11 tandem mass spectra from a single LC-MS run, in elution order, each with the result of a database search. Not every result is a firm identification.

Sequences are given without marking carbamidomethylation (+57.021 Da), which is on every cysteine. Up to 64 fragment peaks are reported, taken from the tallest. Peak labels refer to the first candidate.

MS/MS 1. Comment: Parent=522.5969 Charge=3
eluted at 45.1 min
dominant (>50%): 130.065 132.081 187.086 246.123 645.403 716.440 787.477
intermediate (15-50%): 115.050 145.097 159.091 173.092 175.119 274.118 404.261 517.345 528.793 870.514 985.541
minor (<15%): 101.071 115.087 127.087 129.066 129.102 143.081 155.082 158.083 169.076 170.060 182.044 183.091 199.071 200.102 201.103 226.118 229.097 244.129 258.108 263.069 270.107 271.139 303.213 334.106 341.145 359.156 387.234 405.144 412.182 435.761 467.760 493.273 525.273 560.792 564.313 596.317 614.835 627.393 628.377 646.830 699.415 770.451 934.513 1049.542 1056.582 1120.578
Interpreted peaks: 175.119 [y1 +R] | 303.213 [y2 +K] | 404.261 [y3 +T] | 517.345 [y4 +I] | 645.403 [y5 +Q] | 716.440 [y6 +A] | 787.477 [y7 +A] | 934.513 [y8 +M[+15.9949]] | 467.760 [y8^2] | 1049.542 [y9 +D] | 525.273 [y9^2] | 1120.578 [y10 +A] | 560.792 [y10^2] | 646.830 [y12^2 +TA] | 274.118 [b2 +SW] | 387.234 [y3-NH3] | 627.393 [y5-H2O] | 628.377 [y5-NH3] | 699.415 [y6-NH3] | 770.451 [y7-NH3] | 870.514 [y8-CH4SO] | 435.761 [y8-CH4SO^2] | 985.541 [y9-CH4SO] | 493.273 [y9-CH4SO^2] | 1056.582 [y10-CH4SO] | 528.793 [y10-CH4SO^2] | 614.835 [y12-CH4SO^2] | 246.123 [a2] | 115.087 [AA-CO internal] | 143.081 [AA internal] | 145.097 [TA-CO internal] | 155.082 [TA-H2O internal] | 173.092 [TA internal] | 200.102 [AQ internal] | 226.118 [TAA-H2O internal] | 244.129 [TAA internal] | 258.108 [AAD internal] | 263.069 [DM[+15.9949] internal] | 271.139 [AAQ internal] | 334.106 [ADM[+15.9949] internal] | 359.156 [TAAD internal] | 405.144 [AADM[+15.9949] internal] | 101.071 [immonium Q] | 159.091 [immonium W]
Rank 1: SWTAADM[+15.9949]AAQITKR (high)
Modifications: oxidation on M7 | Formula: C66H108N20O22S | Matched intensity: 70%

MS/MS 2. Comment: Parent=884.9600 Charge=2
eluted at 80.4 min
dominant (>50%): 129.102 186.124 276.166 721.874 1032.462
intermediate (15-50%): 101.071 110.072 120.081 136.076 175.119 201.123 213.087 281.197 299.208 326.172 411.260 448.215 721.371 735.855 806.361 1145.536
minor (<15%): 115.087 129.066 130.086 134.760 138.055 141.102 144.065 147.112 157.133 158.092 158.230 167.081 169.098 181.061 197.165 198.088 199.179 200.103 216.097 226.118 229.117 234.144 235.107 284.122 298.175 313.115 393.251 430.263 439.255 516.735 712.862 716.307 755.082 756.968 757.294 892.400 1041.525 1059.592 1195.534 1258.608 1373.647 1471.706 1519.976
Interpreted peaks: 175.119 [y1 +R] | 276.166 [y2 +T] | 448.215 [y4 +GD] | 806.361 [y8] | 1032.462 [y10 +PE] | 516.735 [y10^2] | 1145.536 [y11 +L] | 1258.608 [y12 +L] | 1373.647 [y13 +N[+0.9840]] | 735.855 [y14^2 +P] | 186.124 [b2 +GK] | 299.208 [b3 +I] | 158.092 [y1-NH3] | 169.098 [b2-NH3] | 281.197 [b3-H2O] | 201.123 [N[+0.9840]L-CO internal] | 213.087 [PN[+0.9840] internal] | 229.117 [N[+0.9840]L internal] | 284.122 [PEG internal] | 326.172 [IPN[+0.9840] internal] | 439.255 [IPN[+0.9840]L internal]
Rank 1: GKIPN[+0.9840]LLPEGSVDGDTR (high)
Modifications: deamidation on N5 | Formula: C75H125N21O28 | Matched intensity: 52% | Source protein: Plasminogen activator inhibitor 2 (SERPINB2, P05120) | Location: 179-195 | Taxon: Homo sapiens

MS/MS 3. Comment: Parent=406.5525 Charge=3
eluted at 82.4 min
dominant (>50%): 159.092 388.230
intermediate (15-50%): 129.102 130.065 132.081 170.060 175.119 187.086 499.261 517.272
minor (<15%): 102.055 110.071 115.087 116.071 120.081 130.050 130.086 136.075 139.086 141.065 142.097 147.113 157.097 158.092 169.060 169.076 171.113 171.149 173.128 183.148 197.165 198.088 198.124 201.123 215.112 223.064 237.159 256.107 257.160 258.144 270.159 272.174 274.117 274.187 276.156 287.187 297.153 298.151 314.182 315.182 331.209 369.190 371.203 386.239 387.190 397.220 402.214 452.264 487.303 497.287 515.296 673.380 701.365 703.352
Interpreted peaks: 175.119 [y1 +R] | 274.187 [y2 +V] | 331.209 [y3 +G] | 388.230 [y4 +G] | 517.272 [y5 +E] | 703.352 [y6 +W] | 315.182 [b2 +KW] | 158.092 [b2^2] | 402.214 [b3 +S] | 515.296 [b4 +L] | 257.160 [y2-NH3] | 314.182 [y3-NH3] | 371.203 [y4-NH3] | 499.261 [y5-H2O] | 497.287 [b4-H2O] | 287.187 [a2] | 487.303 [a4] | 129.102 [GV-CO internal] | 157.097 [GV internal] | 173.128 [SL-CO internal] | 201.123 [SL internal] | 256.107 [WS-H2O internal] | 274.117 [WS internal] | 102.055 [immonium E] | 159.092 [immonium W]
Rank 1: KWSLWEGGVR (high)
Modifications: none | Formula: C57H84N16O14 | Matched intensity: 61% | Source protein: Arylsulfatase B (ARSB, P15848) | Location: 318-327 | Taxon: Homo sapiens

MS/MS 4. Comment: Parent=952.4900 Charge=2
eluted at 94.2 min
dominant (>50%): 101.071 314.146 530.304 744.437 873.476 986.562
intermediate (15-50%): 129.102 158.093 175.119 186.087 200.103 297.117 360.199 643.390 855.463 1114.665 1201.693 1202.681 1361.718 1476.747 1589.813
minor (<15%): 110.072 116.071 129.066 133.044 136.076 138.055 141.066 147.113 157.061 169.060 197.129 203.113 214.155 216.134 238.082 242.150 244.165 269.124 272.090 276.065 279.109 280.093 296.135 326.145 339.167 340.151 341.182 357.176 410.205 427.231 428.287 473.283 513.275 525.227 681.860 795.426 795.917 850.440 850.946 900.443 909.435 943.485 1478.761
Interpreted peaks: 175.119 [y1 +R] | 360.199 [y3 +GQ] | 473.283 [y4 +I] | 530.304 [y5 +G] | 643.390 [y6 +L] | 744.437 [y7 +T] | 873.476 [y8 +E] | 986.562 [y9 +L] | 1114.665 [y10 +K] | 1201.693 [y11 +S] | 1361.718 [y12 +C] | 1476.747 [y13 +D] | 795.426 [y14^2 +L] | 186.087 [b2 +NA] | 314.146 [b3 +Q] | 427.231 [b4 +L] | 513.275 [y5-NH3] | 855.463 [y8-H2O] | 850.440 [y15-H2O^2] | 169.060 [b2-NH3] | 296.135 [b3-H2O] | 297.117 [b3-NH3] | 410.205 [b4-NH3] | 525.227 [b5-NH3] | 158.093 [a2] | 943.485 [parent-NH3^2] | 200.103 [AQ internal] | 214.155 [QL-CO internal] | 216.134 [SK internal] | 242.150 [QL internal] | 276.065 [DC internal] | 357.176 [QLD internal] | 101.071 [immonium Q] | 133.044 [immonium C(cam)] | 850.946 [y15-H2O^2 M+1]
Rank 1: NAQLDCSKLETLGIGQR selected as M+1 (fairly high)
Modifications: only the fixed ones | Formula: C78H135N25O28S | Matched intensity: 78% | Source protein: Methionine adenosyltransferase 2 subunit beta (MAT2B, Q9NZL9) | Location: 292-308 | Taxon: Homo sapiens

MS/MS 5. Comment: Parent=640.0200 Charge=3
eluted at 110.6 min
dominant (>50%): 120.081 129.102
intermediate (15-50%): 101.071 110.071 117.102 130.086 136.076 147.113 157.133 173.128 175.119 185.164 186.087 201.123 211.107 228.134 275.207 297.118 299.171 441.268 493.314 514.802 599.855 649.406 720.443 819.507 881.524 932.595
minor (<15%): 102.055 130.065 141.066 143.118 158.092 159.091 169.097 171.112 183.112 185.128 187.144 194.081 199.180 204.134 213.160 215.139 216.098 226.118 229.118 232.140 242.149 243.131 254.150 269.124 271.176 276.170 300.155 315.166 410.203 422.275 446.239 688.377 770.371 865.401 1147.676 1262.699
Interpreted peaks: 147.113 [y1 +K] | 275.207 [y2 +K] | 422.275 [y3 +F] | 493.314 [y4 +A] | 649.406 [y6 +GV] | 720.443 [y7 +A] | 819.507 [y8 +V] | 932.595 [y9 +L] | 1147.676 [y11 +SQ] | 1262.699 [y12 +D] | 228.134 [b2 +VQ] | 770.371 [b8] | 129.102 [y1-H2O] | 130.086 [y1-NH3] | 211.107 [b2-NH3] | 186.087 [GGA internal] | 242.149 [GAL internal] | 299.171 [GGAL internal] | 101.071 [immonium Q] | 102.055 [immonium E] | 120.081 [immonium F]
Rank 1: VQGGALEDSQLVAGVAFKK selected as M+1 (fairly high)
Modifications: none | Formula: C85H141N23O27 | Matched intensity: 46% | Source protein: T-complex protein 1 subunit eta (CCT7, Q99832) | Location: 200-218 | Taxon: Homo sapiens

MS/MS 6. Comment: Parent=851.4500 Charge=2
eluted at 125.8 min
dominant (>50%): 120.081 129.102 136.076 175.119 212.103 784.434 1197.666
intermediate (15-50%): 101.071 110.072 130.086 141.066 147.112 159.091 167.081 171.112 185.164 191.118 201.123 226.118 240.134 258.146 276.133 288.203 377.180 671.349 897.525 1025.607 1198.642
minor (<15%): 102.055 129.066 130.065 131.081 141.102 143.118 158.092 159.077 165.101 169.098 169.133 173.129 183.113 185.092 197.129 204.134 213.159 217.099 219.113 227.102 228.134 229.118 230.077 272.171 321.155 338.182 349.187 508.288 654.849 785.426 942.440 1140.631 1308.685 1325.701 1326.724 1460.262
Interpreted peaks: 175.119 [y1 +R] | 338.182 [y2 +Y] | 508.288 [y4 +AV] | 671.349 [y5 +Y] | 784.434 [y6 +L] | 897.525 [y7 +L] | 1025.607 [y8 +K] | 1140.631 [y9 +D] | 1197.666 [y10 +G] | 1325.701 [y11 +Q] | 159.077 [b2 +GT] | 377.180 [b4 +AF] | 158.092 [y1-NH3] | 321.155 [y2-NH3] | 1308.685 [y11-NH3] | 654.849 [y11-NH3^2] | 141.066 [b2-H2O] | 212.103 [b3-H2O] | 131.081 [a2] | 349.187 [a4] | 143.118 [AV-CO internal] | 171.112 [AV internal] | 191.118 [AF-CO internal] | 219.113 [AF internal] | 276.133 [FQ internal] | 101.071 [immonium Q] | 120.081 [immonium F] | 136.076 [immonium Y]
Rank 1: GTAFQGDKLLYAVYR (high)
Modifications: none | Formula: C79H120N20O22 | Matched intensity: 57% | Source protein: Prolyl endopeptidase FAP (FAP, Q12884) | Location: 576-590 | Taxon: Homo sapiens

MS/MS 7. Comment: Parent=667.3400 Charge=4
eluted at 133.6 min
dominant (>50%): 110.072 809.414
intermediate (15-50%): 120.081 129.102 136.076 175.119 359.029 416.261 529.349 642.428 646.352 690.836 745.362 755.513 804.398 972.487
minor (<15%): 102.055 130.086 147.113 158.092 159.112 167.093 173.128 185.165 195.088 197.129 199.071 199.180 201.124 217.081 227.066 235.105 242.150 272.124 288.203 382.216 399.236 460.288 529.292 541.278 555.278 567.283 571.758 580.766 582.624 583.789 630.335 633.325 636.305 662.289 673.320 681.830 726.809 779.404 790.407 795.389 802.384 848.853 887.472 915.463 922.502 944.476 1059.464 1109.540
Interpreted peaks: 175.119 [y1 +R] | 460.288 [y4 +TLA] | 646.352 [y6 +GE] | 809.414 [y7 +Y] | 922.502 [y8 +I] | 779.404 [y14^2] | 382.216 [b4] | 529.292 [b5 +F] | 630.335 [b6 +T] | 745.362 [b7 +N[+0.9840]] | 802.384 [b8 +G] | 915.463 [b9 +L] | 972.487 [b10 +G] | 1109.540 [b11 +H] | 555.278 [b11^2] | 583.789 [b12^2 +G] | 633.325 [b13^2 +V] | 690.836 [b14^2 +D] | 804.398 [b16^2 +LN] | 158.092 [y1-NH3] | 681.830 [b14-H2O^2] | 795.389 [b16-H2O^2] | 887.472 [a9] | 167.093 [GH-CO internal] | 195.088 [GH internal] | 199.071 [TN[+0.9840]-H2O internal] | 217.081 [TN[+0.9840] internal] | 272.124 [GVD internal] | 102.055 [immonium E] | 110.072 [immonium H] | 120.081 [immonium F] | 136.076 [immonium Y]
Rank 1: RGPAFTN[+0.9840]GLGHGVDLNHIYGETLAR (high)
Modifications: deamidation on N7 | Formula: C117H180N36O36 | Matched intensity: 65% | Source protein: Prostaglandin G/H synthase 2 (PTGS2, P35354) | Location: 202-226 | Taxon: Homo sapiens

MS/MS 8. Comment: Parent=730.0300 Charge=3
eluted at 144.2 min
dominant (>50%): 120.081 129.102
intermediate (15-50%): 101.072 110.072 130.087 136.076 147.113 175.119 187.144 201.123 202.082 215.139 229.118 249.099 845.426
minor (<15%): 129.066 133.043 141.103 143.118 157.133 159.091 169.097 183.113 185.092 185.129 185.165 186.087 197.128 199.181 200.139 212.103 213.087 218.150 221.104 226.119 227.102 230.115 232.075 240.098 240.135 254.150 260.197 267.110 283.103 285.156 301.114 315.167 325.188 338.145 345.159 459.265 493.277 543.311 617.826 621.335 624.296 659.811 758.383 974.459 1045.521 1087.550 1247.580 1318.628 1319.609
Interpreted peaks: 147.113 [y1 +K] | 218.150 [y2 +A] | 493.277 [y4 +FQ] | 621.335 [y5 +Q] | 758.383 [y6 +H] | 845.426 [y7 +S] | 974.459 [y8 +E] | 1087.550 [y9 +I] | 1247.580 [y10 +C] | 624.296 [y10^2] | 1318.628 [y11 +A] | 659.811 [y11^2] | 229.118 [b2 +ID] | 129.102 [y1-H2O] | 130.087 [y1-NH3] | 200.139 [y2-H2O] | 201.123 [a2] | 301.114 [DGQ internal] | 345.159 [IAC internal] | 101.072 [immonium Q] | 110.072 [immonium H] | 120.081 [immonium F] | 133.043 [immonium C(cam)]
Rank 1: IDGQQ[+0.9840]TIIACIESHQFQAK (low) or IDGQ[+0.9840]QTIIACIESHQFQAK (very low) or IDGQQTIIACIESHQFQAK selected as M+1 (very low)
Source protein: F-actin-capping protein subunit alpha-2 (CAPZA2, P47755) | Location: 148-166 | Taxon: Homo sapiens

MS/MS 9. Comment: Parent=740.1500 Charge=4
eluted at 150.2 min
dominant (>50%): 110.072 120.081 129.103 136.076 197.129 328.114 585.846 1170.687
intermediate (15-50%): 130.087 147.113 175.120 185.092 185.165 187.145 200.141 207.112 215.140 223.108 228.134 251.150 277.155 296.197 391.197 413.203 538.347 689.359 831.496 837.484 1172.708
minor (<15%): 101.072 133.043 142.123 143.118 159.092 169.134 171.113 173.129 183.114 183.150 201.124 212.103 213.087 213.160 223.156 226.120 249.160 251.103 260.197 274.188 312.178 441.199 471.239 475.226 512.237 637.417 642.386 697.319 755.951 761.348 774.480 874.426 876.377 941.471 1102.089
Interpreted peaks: 175.120 [y1 +R] | 312.178 [y2 +H] | 538.347 [y4 +LL] | 637.417 [y5 +V] | 774.480 [y6 +H] | 831.496 [y7 +G] | 1170.687 [y10 +PNK] | 585.846 [y10^2] | 642.386 [y11^2 +I] | 755.951 [y13^2 +LN] | 837.484 [y14^2 +Y] | 1102.089 [y19^2] | 215.140 [b2 +LT] | 197.129 [b2-H2O] | 296.197 [b3-H2O] | 187.145 [a2] | 173.129 [TV-CO internal] | 183.114 [TV-H2O internal] | 185.092 [PD-CO internal] | 185.165 [VL-CO internal] | 200.141 [LN-CO internal] | 201.124 [TV internal] | 212.103 [PN internal] | 213.087 [PD internal] | 213.160 [VL internal] | 223.156 [LH-CO internal] | 228.134 [LN internal] | 249.160 [IY-CO internal] | 251.150 [LH internal] | 277.155 [IY internal] | 328.114 [PDD internal] | 391.197 [YLN internal] | 413.203 [TVPD internal] | 441.199 [PDDI internal] | 512.237 [PDDIA internal] | 110.072 [immonium H] | 133.043 [immonium C(cam)] | 136.076 [immonium Y]
Rank 1: LTVPDDIAANCIYLNIPNKGHVLLHR selected as M+1 (medium) or LTVPDDIAAN[+0.9840]CIYLNIPNKGHVLLHR (very low)
Source protein: N(G),N(G)-dimethylarginine dimethylaminohydrolase 1 (DDAH1, O94760) | Location: 212-237 | Taxon: Homo sapiens

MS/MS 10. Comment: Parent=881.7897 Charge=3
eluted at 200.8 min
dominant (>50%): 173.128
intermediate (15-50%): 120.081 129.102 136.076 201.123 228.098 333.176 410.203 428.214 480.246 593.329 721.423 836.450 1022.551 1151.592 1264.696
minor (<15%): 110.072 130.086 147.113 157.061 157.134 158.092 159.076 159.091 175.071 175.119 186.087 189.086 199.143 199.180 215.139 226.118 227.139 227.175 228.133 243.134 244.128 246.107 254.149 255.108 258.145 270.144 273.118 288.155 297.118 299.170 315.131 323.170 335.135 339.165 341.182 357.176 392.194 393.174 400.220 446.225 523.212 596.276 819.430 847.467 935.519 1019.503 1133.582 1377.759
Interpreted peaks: 147.113 [y1 +K] | 333.176 [y3 +GE] | 480.246 [y4 +F] | 593.329 [y5 +L] | 721.423 [y6 +K] | 836.450 [y7 +N[+0.9840]] | 935.519 [y8 +V] | 1022.551 [y9 +S] | 1151.592 [y10 +E] | 1377.759 [y12 +LL] | 201.123 [b2 +SL] | 288.155 [b3 +S] | 446.225 [b5 +SA] | 129.102 [y1-H2O] | 130.086 [y1-NH3] | 258.145 [y2-H2O] | 819.430 [y7-NH3] | 1133.582 [y10-H2O] | 270.144 [b3-H2O] | 357.176 [b4-H2O] | 428.214 [b5-H2O] | 173.128 [a2] | 157.061 [SS-H2O internal] | 158.092 [NA-CO internal] | 159.076 [SA internal] | 175.071 [SS internal] | 186.087 [NA internal] | 189.086 [ST internal] | 199.180 [LL-CO internal] | 215.139 [LE-CO internal] | 227.175 [LL internal] | 228.098 [SSA-H2O internal] | 228.133 [IN internal] | 243.134 [LE internal] | 244.128 [N[+0.9840]K internal] | 246.107 [SSA internal] | 255.108 [NAS-H2O internal] | 273.118 [NAS internal] | 299.170 [AIN internal] | 335.135 [GNY internal] | 120.081 [immonium F] | 136.076 [immonium Y]
Rank 1: SLSSAINASTGNYLLESVN[+0.9840]KLFGEK (high)
Modifications: deamidation on N19 | Formula: C116H187N29O41 | Matched intensity: 80% | Source protein: Plasminogen activator inhibitor 2 (SERPINB2, P05120) | Location: 109-133 | Taxon: Homo sapiens

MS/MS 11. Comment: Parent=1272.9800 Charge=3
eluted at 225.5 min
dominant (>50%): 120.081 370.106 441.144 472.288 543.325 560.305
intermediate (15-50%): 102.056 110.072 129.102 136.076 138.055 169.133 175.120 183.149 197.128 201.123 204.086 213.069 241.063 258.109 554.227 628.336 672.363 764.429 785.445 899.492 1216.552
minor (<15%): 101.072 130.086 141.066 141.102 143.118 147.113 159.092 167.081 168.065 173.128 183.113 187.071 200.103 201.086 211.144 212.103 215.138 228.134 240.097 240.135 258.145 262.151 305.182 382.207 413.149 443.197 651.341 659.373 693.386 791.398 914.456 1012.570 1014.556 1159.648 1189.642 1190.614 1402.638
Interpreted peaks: 175.120 [y1 +R] | 262.151 [y2 +S] | 472.288 [y4 +PI] | 543.325 [y5 +A] | 672.363 [y6 +E] | 785.445 [y7 +L] | 899.492 [y8 +N] | 1012.570 [y9 +L] | 1159.648 [y10 +F] | 693.386 [b6] | 764.429 [b7 +A] | 1189.642 [b12] | 228.134 [y4-NH3^2] | 651.341 [y11-H2O^2] | 101.072 [immonium Q] | 102.056 [immonium E] | 110.072 [immonium H] | 120.081 [immonium F]
Rank 1: LLISHEAPLTGGFASEISSTVQEECFLNLEAPISR selected as M+1 (fairly high)
Modifications: only the fixed ones | Formula: C168H267N43O56S | Matched intensity: 38% | Source protein: 2-oxoisovalerate dehydrogenase subunit beta, mitochondrial (BCKDHB, P21953) | Location: 325-359 | Taxon: Homo sapiens

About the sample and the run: Sample: Homo sapiens. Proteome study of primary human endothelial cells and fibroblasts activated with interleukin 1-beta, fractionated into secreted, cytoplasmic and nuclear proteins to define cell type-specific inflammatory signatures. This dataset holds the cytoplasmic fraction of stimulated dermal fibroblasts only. Cells stimulated with interleukin 1-beta, fractionated into cytoplasmic protein fraction, digested for bottom-up proteomics; data-dependent acquisition on a Q Exactive orbitrap, MaxQuant label-free quantification. Recorded for this sample: material: primary fibroblasts; treatment: interleukin 1-beta; extract: cytoplasmic fraction; method: Q Exactive, data-dependent, label-free. Proteins were subjected to digestion with trypsin. How were the ions fragmented? By HCD.